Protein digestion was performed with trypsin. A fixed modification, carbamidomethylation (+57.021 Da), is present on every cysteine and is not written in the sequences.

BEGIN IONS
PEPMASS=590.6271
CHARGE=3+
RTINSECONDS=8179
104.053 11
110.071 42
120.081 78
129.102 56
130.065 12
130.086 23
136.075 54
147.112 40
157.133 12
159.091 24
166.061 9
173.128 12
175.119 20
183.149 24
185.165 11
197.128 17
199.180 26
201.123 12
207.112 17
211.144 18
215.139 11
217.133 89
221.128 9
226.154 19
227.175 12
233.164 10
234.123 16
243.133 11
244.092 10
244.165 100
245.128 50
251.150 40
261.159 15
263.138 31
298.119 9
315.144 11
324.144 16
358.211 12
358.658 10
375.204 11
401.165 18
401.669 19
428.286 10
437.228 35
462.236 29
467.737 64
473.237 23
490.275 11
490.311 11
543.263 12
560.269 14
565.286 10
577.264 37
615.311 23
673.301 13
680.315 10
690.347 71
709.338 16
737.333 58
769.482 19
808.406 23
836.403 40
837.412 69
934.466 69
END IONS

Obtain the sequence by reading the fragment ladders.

The precursor appears at m/z 590.6271 with charge 3+; its neutral mass is 1768.859 Da.

We read the y series from the C-terminus, starting from water plus a proton (19.018):
y1 147.112: +128.094 = K
y2 244.165: +97.053 = P
y3 375.204: +131.039 = M
y4 462.236: +87.032 = S
y5 577.264: +115.028 = D
y6 690.347: +113.083 = L/I
y7 837.412: +147.065 = F
y8 934.466: +97.054 = P
What is left from the last y ion to MH+: 835.40 = an open gap

The b series goes from the N-terminus, and its starting value is a proton (1.007):
b2 251.150: +250.143 = possibly H + L/I (order not shown)
b3 437.228: +186.078 = W
b4 565.286: +128.058 = Q
b5 680.315: +115.029 = D
b6 737.333: +57.018 = G
b7 836.403: +99.070 = V

Combined: (250.143 Da)WQDGVPFLDSMPK. These steps give only the mass of each gap. L = Leu or Ile.

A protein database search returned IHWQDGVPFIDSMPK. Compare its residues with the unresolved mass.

The gap of 250.143 is IH, calculated 250.143.
Peptide mass: 1768.861 Da (calculated).

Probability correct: 99%
Interpreted peaks: immonium M = 104.053, immonium H = 110.071, immonium F = 120.081, y1-H2O = 129.102, y1-NH3 = 130.086, y1 = 147.112, immonium W = 159.091, internal VP = 197.128, internal PF-CO = 217.133, y2-H2O = 226.154, internal FI-CO = 233.164, internal QD = 244.092, y2 = 244.165, internal PF = 245.128, b2 = 251.150, internal FI = 261.159, internal WQ = 315.144, internal HW = 324.144, internal PFI = 358.211, y3 = 375.204, b3 = 437.228, y4 = 462.236, y8++ = 467.737, internal PFID = 473.237, internal PFIDS = 560.269, b4 = 565.286, y5 = 577.264, b5 = 680.315, y6 = 690.347, a6 = 709.338, b6 = 737.333, a7 = 808.406, b7 = 836.403, y7 = 837.412, y8 = 934.466